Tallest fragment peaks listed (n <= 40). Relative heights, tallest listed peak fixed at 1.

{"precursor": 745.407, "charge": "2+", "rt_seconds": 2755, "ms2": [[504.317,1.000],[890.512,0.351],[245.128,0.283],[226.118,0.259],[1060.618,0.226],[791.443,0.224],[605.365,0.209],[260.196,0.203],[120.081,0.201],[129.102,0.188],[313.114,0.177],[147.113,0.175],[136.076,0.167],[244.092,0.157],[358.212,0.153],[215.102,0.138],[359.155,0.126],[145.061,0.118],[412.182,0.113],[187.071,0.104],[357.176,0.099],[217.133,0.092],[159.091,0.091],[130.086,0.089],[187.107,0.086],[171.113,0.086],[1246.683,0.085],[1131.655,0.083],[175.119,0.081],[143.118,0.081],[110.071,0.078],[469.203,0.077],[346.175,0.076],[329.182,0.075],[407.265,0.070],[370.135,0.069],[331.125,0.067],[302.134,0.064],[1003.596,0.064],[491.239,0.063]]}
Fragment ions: 504.32 = y4+ | 890.51 = y7+ | 245.13 = internal PF | 226.12 = b3-H2O+ | 1060.62 = y9+ | 791.44 = y6+ | 605.37 = y5+ | 260.20 = y2+ | 120.08 = Imm-F | 129.10 = y1-H2O+ | 147.11 = y1+ | 244.09 = internal DAG | 358.21 = internal PFI | 215.10 = internal VD | 359.16 = b4+ | 145.06 = b2+ | 412.18 = b5-H2O+ | 187.07 = internal DA | 357.18 = internal DAGI | 217.13 = internal PF-CO | 159.09 = Imm-W | 130.09 = y1-NH3+ | 187.11 = internal SV | 171.11 = internal GI | 1246.68 = y11+ | 1131.66 = y10+ | 143.12 = internal GI-CO | 469.20 = b6-H2O+ | 346.18 = internal TPF | 407.27 = y3+ | 302.13 = internal SVD | 1003.60 = y8+
Suggested sequence: GSVDAGIVWTPFIK
P(correct): 99%
Lower-ranked matches: none found
Modifications: none | Matched intensity: 87% | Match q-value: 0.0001 | Protein match: Extracellular solute-binding protein family 3 (Cthe_2789, A3DJ59) | Protein's organism: Acetivibrio thermocellus | Observed mass: 1488.799 Da | Order taken from the database: G1-S2

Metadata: Experimental condition: organism: SEM1b microbial consortium (Ruminiclostridium thermocellum, Coprothermobacter proteolyticus, Methanothermobacter thermautotrophicus and others); material: cells from culture; medium: spruce cellulose medium; time: 13 h. Digestion protease: trypsin. Data were collected with HCD fragmentation on Q Exactive.